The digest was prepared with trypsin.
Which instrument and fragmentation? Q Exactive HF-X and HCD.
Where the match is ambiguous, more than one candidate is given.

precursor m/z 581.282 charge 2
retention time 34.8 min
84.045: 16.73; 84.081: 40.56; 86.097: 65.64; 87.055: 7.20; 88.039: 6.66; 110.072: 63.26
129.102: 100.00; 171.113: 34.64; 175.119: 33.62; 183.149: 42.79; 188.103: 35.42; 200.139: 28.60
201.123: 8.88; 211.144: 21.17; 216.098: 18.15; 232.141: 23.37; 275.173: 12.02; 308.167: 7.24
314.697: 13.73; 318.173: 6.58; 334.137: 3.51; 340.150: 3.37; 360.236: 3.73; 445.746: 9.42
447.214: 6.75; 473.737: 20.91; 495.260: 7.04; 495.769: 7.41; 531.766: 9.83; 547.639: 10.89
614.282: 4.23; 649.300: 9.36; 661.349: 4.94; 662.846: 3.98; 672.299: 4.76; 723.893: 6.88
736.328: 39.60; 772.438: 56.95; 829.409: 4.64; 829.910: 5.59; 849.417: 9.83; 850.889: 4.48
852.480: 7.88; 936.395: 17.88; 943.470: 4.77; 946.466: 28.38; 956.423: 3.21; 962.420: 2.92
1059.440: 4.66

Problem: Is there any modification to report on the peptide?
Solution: No modifications to list.

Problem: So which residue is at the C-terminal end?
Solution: That is lysine (K).

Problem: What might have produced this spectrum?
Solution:
1. NTPISAMGDAGK (prob. 0.99)

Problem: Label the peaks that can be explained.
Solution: Imm-K-NH3 = 84.081, Imm-L/I = 86.097, a1 = 87.055, Imm-D = 88.039, y1-H2O = 129.102, a2 = 188.103, b2 = 216.098, y3 = 275.173, y5 = 447.214, y10^2+ = 473.737, b5-H2O = 495.260, y7 = 649.300, y8 = 736.328, y9 = 849.417, y10 = 946.466

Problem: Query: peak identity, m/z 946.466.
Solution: mz=946.466; ion=y10; description=the last 10 residues (PISAMGDAGK), charge 1+

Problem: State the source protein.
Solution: MAP7 domain-containing protein 2 (Map7d2, A2AG50), residues 274 to 285.

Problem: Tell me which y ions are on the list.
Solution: y3, y5, y7, y8, y9 and y10.

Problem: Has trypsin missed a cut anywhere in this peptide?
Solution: No missed sites.